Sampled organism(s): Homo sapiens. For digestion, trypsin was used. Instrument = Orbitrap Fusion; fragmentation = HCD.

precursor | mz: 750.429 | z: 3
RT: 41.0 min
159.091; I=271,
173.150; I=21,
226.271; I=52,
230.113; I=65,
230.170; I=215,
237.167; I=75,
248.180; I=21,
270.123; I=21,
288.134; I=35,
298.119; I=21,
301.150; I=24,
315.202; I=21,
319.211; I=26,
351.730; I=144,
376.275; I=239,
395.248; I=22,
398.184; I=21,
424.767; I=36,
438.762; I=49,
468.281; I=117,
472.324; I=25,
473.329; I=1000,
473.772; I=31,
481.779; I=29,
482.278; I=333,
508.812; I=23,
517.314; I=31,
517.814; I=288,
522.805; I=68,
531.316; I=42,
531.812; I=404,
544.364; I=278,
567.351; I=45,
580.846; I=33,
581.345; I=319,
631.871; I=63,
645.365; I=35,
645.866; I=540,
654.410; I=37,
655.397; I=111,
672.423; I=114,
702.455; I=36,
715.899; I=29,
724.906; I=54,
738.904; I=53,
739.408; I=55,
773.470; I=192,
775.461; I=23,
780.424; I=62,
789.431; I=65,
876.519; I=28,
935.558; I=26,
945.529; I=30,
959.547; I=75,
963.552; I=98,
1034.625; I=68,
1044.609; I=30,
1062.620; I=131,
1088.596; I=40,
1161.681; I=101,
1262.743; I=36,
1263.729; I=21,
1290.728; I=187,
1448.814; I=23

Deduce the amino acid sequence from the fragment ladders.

Converting the precursor at m/z 750.429 (3+) to neutral mass gives 2248.265 Da.

y series from the C-terminal end, starting value H2O + H+ (19.018):
y1 376.275: +357.257 = K(+229.16)
y2 473.329: +97.054 = P
y3 544.364: +71.035 = A
y4 672.423: +128.059 = Q
y5 773.470: +101.047 = T
y6 959.547: +186.077 = W
y7 1088.596: +129.049 = E
Remaining mass between the last y ion and MH+: 1160.68 = an unassigned stretch

Starting from a proton (1.007), the b series reads from the N-terminus:
b2 702.455: +701.448 = a gap that could be D + K(+229.16), after taking off the terminal +229.16
b4 876.519: +174.064 = maybe S + S
b5 963.552: +87.033 = S
b6 1062.620: +99.068 = V
b7 1161.681: +99.061 = V
b8 1290.728: +129.047 = E

That gives [gap 701.448][gap 174.064]SVVEWTQAPK(tmt); these steps do not settle the rest.

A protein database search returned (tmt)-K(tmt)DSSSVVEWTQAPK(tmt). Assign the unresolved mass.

701.448 = (tmt)-K(tmt)D (calculated 701.448)
174.064 = SS (calculated 174.064)
The peptide's calculated mass is 2248.267 Da.

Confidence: very strong
Identified fragments: 376.275: y1+ | 473.329: y2+ | 237.167: y2++ | 544.364: y3+ | 672.423: y4+ | 773.470: y5+ | 959.547: y6+ | 1088.596: y7+ | 702.455: b2+ | 351.730: b2++ | 395.248: b3++ | 876.519: b4+ | 438.762: b4++ | 963.552: b5+ | 482.278: b5++ | 1062.620: b6+ | 531.812: b6++ | 1161.681: b7+ | 581.345: b7++ | 1290.728: b8+ | 645.866: b8++ | 738.904: b9++ | 789.431: b10++ | 654.410: y4-H2O+ | 655.397: y4-NH3+ | 1044.609: b6-H2O+ | 522.805: b6-H2O++ | 780.424: b10-H2O++ | 935.558: a5+ | 1034.625: a6+ | 230.113: int. TQ | 270.123: int. WT-H2O | 288.134: int. WT | 301.150: int. TQA | 159.091: W immonium | 230.170: whole tag | 739.408: b9++ 13C